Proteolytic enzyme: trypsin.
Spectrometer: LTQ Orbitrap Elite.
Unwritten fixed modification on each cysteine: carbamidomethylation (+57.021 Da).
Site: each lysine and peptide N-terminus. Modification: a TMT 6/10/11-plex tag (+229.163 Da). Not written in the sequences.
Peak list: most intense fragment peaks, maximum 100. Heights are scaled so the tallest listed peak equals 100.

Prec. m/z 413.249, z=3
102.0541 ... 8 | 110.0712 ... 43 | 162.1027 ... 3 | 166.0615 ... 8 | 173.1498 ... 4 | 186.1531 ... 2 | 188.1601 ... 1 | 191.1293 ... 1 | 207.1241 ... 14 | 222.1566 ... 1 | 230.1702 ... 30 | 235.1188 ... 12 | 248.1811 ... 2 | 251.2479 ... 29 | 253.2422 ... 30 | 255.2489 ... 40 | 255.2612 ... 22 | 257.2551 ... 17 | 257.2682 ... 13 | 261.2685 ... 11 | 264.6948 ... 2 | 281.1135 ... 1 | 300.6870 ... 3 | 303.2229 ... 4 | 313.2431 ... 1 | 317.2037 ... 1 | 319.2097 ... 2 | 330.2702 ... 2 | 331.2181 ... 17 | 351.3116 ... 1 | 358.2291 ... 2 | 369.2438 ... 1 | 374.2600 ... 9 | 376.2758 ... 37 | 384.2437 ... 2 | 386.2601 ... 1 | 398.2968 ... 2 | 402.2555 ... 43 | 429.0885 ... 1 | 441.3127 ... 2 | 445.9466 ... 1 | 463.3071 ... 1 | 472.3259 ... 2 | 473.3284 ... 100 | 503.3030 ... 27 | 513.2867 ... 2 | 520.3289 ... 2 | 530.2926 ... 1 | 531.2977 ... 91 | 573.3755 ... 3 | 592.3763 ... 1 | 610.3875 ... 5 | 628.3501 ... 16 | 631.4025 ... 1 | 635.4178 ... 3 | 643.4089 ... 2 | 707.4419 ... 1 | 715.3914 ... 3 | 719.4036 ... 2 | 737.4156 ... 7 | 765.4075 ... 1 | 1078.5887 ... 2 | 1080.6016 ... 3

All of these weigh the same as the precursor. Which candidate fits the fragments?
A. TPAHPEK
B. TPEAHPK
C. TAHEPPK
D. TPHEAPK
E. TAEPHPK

Answer: E (TAEPHPK).

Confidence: 99%
Marked peaks:
y(1) +K	376.2758
y(2) +P	473.3284
y(3) +H	610.3875
y(4) +P	707.4419
b(1) +T	331.2181
b(2) +A	402.2555
b(3) +E	531.2977
b(4) +P	628.3501
b(5) +H	765.4075
y(3)-H2O	592.3763
b(2)-H2O	384.2437
b(3)-H2O	513.2867
a(1)	303.2229
a(2)	374.2600
a(3)	503.3030
a(5)	737.4156
internal PH-CO	207.1241
internal PH	235.1188
imm(E)	102.0541
imm(H)	110.0712
whole tag	230.1702